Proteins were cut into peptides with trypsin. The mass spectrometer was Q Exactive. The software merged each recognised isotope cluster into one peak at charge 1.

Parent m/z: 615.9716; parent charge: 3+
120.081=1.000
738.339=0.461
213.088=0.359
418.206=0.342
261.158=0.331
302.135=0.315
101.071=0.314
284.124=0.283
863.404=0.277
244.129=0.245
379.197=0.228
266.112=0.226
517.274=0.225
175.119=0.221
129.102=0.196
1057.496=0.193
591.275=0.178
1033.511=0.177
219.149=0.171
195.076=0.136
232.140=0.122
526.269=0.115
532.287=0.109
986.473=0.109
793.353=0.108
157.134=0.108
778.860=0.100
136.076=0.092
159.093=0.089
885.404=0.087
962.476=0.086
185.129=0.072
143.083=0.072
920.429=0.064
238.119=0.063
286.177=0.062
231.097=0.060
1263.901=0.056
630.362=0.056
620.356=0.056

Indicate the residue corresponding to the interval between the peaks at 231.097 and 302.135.
They sit 71.038 apart, and that matches alanine (A) (residue mass 71.037).

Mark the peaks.
mz,ion
261.158,y2 +NK
591.275,y5 +NTD
738.339,y6 +F
885.404,y7 +F
986.473,y8 +T
1057.496,y9 +A
231.097,b2 +[+42.0106]-ST
302.135,b3 +A
129.102,y1-H2O
244.129,y2-NH3
213.088,b2-H2O
284.124,b3-H2O
157.134,internal-AL-CO
185.129,internal-AL
286.177,internal-TAL
101.071,Q immonium
120.081,F immonium

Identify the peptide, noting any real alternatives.
[+42.0106]-STALFVQATFFNTDNK (0.99)

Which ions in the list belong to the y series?
y2, y5, y6, y7, y8 and y9.